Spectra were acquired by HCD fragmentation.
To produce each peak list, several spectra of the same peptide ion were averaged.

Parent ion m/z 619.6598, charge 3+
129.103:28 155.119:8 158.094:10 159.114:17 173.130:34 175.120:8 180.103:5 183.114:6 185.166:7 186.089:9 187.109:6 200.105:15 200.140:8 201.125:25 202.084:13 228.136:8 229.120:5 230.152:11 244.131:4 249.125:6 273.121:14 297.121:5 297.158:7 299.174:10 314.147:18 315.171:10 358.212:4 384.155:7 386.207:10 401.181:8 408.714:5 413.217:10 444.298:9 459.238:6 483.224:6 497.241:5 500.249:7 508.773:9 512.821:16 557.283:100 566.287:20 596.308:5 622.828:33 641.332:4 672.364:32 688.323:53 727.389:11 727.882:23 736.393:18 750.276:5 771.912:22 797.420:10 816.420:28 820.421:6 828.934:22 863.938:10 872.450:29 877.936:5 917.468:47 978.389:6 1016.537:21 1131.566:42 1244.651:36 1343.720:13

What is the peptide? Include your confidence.
1. LSNAQVIDVTKMPNNGR (confidence 99%)

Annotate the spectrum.
- 175.120: y1
- 557.283: y5
- 688.323: y6
- 816.420: y7
- 408.714: y7++
- 917.468: y8
- 459.238: y8++
- 1016.537: y9
- 508.773: y9++
- 1131.566: y10
- 566.287: y10++
- 1244.651: y11
- 622.828: y11++
- 1343.720: y12
- 672.364: y12++
- 736.393: y13++
- 771.912: y14++
- 828.934: y15++
- 872.450: y16++
- 201.125: b2
- 315.171: b3
- 386.207: b4
- 158.094: y1-NH3
- 727.389: y13-H2O++
- 727.882: y13-NH3++
- 820.421: y15-NH3++
- 863.938: y16-NH3++
- 183.114: b2-H2O
- 297.158: b3-H2O
- 497.241: b5-NH3
- 596.308: b6-NH3
- 173.130: a2
- 358.212: a4
- 186.089: NA internal
- 200.105: AQ internal
- 200.140: QV-CO internal
- 202.084: SN internal
- 228.136: QV internal
- 229.120: ID internal
- 230.152: TK internal
- 273.121: SNA internal
- 299.174: AQV internal
- 314.147: NAQ internal
- 401.181: SNAQ internal
- 413.217: NAQV internal

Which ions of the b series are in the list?
b2, b3 and b4.

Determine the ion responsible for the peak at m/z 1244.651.
m/z 1244.651 is due to y11, that is, the last 11 residues (IDVTKMPNNGR), charge 1+.

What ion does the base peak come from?
The m/z 557.283 peak is y5, meaning the last 5 residues (PNNGR), charge 1+.